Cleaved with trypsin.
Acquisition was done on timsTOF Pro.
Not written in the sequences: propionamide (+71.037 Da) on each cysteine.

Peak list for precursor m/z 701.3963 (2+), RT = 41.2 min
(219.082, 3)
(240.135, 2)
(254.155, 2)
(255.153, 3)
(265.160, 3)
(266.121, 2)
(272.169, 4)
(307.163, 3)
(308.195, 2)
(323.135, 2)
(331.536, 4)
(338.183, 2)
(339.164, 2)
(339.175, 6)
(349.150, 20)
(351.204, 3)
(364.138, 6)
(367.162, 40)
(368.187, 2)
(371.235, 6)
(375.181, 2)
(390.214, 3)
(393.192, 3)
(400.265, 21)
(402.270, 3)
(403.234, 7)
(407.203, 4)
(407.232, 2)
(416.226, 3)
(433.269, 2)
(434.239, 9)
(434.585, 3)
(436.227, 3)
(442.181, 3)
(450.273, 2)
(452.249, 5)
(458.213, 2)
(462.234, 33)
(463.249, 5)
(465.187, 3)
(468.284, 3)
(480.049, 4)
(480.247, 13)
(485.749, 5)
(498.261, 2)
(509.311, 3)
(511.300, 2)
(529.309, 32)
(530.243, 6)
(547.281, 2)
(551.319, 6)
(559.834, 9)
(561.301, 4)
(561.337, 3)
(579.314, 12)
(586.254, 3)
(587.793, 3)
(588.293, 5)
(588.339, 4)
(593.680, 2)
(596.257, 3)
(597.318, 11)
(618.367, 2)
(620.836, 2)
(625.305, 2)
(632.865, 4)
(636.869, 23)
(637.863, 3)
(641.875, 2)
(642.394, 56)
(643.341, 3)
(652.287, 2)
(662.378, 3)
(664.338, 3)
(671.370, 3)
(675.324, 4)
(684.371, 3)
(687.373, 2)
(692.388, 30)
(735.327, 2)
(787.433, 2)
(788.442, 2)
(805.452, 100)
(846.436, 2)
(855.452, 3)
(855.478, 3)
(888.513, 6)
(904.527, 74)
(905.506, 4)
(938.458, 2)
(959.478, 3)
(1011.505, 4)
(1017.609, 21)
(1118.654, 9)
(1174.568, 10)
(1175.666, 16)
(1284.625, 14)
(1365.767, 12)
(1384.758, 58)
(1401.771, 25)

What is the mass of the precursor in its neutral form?
1400.778 Da, which is the difference m/z − 1.00728 multiplied by 2.

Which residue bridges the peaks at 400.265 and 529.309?
That is a gap of 129.044, so it matches glutamate (E) (residue mass 129.043).

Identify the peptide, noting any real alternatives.
EPGTLVYIEKPR
Confidence: confident

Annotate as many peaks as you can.
272.169 y2, 400.265 y3, 529.309 y4, 642.394 y5, 805.452 y6, 403.234 y6^2, 904.527 y7, 1017.609 y8, 509.311 y8^2, 1118.654 y9, 559.834 y9^2, 1175.666 y10, 588.339 y10^2, 636.869 y11^2, 498.261 b5, 597.318 b6, 511.300 y4-H2O, 787.433 y6-H2O, 788.442 y6-NH3, 551.319 y9-NH3^2, 367.162 b4-H2O, 480.247 b5-H2O, 579.314 b6-H2O, 855.452 b8-H2O, 692.388 prec-H2O^2, 1401.771 prec, 468.284 int. IEKP

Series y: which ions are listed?
y2, y3, y4, y5, y6, y7, y8, y9, y10 and y11.